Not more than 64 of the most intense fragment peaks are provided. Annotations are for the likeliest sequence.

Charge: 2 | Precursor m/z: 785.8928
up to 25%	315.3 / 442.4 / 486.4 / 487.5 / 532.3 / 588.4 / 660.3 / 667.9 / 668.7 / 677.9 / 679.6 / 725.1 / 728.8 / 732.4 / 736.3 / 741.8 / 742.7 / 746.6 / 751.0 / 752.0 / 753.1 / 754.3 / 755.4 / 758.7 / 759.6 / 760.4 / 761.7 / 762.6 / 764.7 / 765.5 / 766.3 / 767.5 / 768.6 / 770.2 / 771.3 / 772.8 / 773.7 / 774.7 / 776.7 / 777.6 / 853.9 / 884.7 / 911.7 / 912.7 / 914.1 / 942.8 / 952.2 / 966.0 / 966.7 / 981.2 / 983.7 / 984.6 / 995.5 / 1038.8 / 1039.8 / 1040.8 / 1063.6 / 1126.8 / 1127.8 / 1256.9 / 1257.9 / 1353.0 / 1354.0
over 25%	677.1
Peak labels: 677.1 is y13^2+ | 1353.0 is y13 | 911.7 is y9 | 912.7 is y9 13C | 588.4 is y6 | 660.3 is b6 | 983.7 is b9 | 1039.8 is y10 | 1126.8 is y11 | 1127.8 is y11 13C | 984.6 is b9 13C | 1040.8 is y10 13C
Assignment: AM(+15.99)PESQPLITGDPAK
Certainty: very strong, 99%
Calculated monoisotopic mass: 1569.7709 Da
Precursor error: +0.1 ppm
Share of listed intensity explained: 58%
Backbone bonds with an ion: 5 of 14
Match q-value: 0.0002
Protein match: Uncharacterized protein (SELMODRAFT_443333, D8S0I6)
Position in protein: 2082-2096
Protein's organism: Selaginella moellendorffii
Neutral mass: 1569.771 Da
Residues the ladder does not order: A1-M2, P3-E4, P7-I9, T10-K15

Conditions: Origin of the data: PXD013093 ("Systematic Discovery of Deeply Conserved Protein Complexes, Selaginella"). Biological source: Selaginella moellendorffii. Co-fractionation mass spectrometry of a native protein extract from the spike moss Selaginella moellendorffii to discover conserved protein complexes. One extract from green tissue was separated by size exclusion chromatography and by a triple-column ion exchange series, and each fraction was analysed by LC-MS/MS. Sample conditions: run type: fraction series; material: green tissue; extract: native protein extract, size exclusion chromatography; fraction: SEC fraction 04. enzyme=trypsin. The mass spectrometer used for acquisition was Orbitrap Fusion Lumos. Fragment masses are of low resolution, good to about 0.5 m/z.